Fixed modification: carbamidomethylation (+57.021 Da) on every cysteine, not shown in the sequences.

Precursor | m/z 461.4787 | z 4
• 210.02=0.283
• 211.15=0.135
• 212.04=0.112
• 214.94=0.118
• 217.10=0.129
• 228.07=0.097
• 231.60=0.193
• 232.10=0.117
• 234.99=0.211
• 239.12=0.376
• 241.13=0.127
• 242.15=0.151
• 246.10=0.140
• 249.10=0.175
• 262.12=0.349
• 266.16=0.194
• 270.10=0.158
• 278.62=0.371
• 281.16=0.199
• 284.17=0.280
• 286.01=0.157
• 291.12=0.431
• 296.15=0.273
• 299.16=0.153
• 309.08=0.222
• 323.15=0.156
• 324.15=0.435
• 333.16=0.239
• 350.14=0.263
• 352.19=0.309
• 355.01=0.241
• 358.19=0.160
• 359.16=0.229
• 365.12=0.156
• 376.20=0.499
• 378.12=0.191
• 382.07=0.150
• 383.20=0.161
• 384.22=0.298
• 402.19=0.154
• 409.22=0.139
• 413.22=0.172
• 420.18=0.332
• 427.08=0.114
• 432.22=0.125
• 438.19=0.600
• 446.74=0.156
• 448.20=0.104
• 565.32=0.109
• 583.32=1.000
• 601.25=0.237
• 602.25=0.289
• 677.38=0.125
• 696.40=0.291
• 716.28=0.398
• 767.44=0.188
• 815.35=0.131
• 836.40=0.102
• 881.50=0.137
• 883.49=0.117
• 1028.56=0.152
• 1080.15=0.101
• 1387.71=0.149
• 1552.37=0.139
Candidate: HWNYDVFNALGLEHK
P(correct): 99%
Elemental formula: C86H119N23O23
Precursor mass error: +0.4 ppm
Intensity explained: 41%
Cleavages seen: 10 of 14
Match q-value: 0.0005
Protein match: Large ribosomal subunit protein mL67 (MHR1, Q06630)
Residues: 177-191
Neutral mass: 1841.886 Da
Residues whose order the peaks leave open: H1-W2, F7-N8, G11-L12, H14-K15
Peak identities:
• 210.02=0.283 [unknown]
• 211.15=0.135 [unknown]
• 212.04=0.112 [unknown]
• 214.94=0.118 [unknown]
• 217.10=0.129 [unknown]
• 228.07=0.097 [unknown]
• 231.60=0.193 [unknown]
• 232.10=0.117 [unknown]
• 234.99=0.211 [unknown]
• 239.12=0.376 [unknown]
• 241.13=0.127 [unknown]
• 242.15=0.151 [int(ALG)]
• 246.10=0.140 [unknown]
• 249.10=0.175 [unknown]
• 262.12=0.349 [unknown]
• 266.16=0.194 [y2-H2O]
• 270.10=0.158 [unknown]
• 278.62=0.371 [unknown]
• 281.16=0.199 [unknown]
• 284.17=0.280 [y2]
• 286.01=0.157 [unknown]
• 291.12=0.431 [unknown]
• 296.15=0.273 [a2]
• 299.16=0.153 [unknown]
• 309.08=0.222 [unknown]
• 323.15=0.156 [unknown]
• 324.15=0.435 [b2]
• 333.16=0.239 [int(FNA)]
• 350.14=0.263 [b5-NH3++]
• 352.19=0.309 [unknown]
• 355.01=0.241 [unknown]
• 358.19=0.160 [unknown]
• 359.16=0.229 [unknown]
• 365.12=0.156 [unknown]
• 376.20=0.499 [unknown]
• 378.12=0.191 [unknown]
• 382.07=0.150 [unknown]
• 383.20=0.161 [unknown]
• 384.22=0.298 [y7++]
• 402.19=0.154 [unknown]
• 409.22=0.139 [unknown]
• 413.22=0.172 [y3]
• 420.18=0.332 [b3-H2O]
• 427.08=0.114 [unknown]
• 432.22=0.125 [unknown]
• 438.19=0.600 [b3]
• 446.74=0.156 [unknown]
• 448.20=0.104 [unknown]
• 565.32=0.109 [y5-H2O]
• 583.32=1.000 [y5]
• 601.25=0.237 [b4]
• 602.25=0.289 [unknown]
• 677.38=0.125 [unknown]
• 696.40=0.291 [y6]
• 716.28=0.398 [b5]
• 767.44=0.188 [y7]
• 815.35=0.131 [b6]
• 836.40=0.102 [unknown]
• 881.50=0.137 [unknown]
• 883.49=0.117 [unknown]
• 1028.56=0.152 [y9]
• 1080.15=0.101 [unknown]
• 1387.71=0.149 [y12-H2O]
• 1552.37=0.139 [unknown]

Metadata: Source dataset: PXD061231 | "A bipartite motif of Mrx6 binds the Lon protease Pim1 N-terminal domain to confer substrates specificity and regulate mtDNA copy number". Sample from Saccharomyces cerevisiae. Experimental condition: material: mitochondria. Protease: trypsin. Instrument for these spectra: impact II. Charge deconvolution was applied to those fragments whose charge was readable.